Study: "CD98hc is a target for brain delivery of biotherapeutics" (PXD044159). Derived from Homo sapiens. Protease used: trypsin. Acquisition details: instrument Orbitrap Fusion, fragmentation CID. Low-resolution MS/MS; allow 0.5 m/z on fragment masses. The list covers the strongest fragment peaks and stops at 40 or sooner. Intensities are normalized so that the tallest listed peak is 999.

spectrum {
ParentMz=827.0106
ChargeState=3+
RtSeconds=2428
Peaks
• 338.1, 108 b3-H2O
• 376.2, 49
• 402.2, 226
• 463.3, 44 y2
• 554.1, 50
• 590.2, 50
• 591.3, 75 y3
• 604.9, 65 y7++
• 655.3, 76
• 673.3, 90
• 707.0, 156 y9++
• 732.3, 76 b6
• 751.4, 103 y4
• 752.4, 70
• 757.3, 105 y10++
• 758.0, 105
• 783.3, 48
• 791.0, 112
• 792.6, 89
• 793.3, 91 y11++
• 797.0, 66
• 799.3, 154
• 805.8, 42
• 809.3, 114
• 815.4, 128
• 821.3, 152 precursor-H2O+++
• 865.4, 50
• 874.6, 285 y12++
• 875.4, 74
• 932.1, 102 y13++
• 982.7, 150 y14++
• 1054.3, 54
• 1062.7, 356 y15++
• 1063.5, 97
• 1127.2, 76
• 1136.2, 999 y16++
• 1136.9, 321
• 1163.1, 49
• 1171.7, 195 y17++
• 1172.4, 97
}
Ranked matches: {"HAFC[Carbamidomethyl]TDYATGFC[Carbamidomethyl]C[Carbamidomethyl]HC[Carbamidomethyl]QSK[TMT6plex]": "99%"}
Mods: carbamidomethylation on C4, carbamidomethylation on C12, carbamidomethylation on C13, carbamidomethylation on C15 and a TMT 6/10/11-plex tag on K18
Chemical formula: C101[13C]4H152N29[15N]O32S4
Precursor error: -3.1 ppm
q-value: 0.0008
From protein: Nidogen-2 (NID2, Q14112)
Position in protein: 498-515
Organism: Homo sapiens
Residues the ladder does not order: G10-F11, C12-H14, S17-K18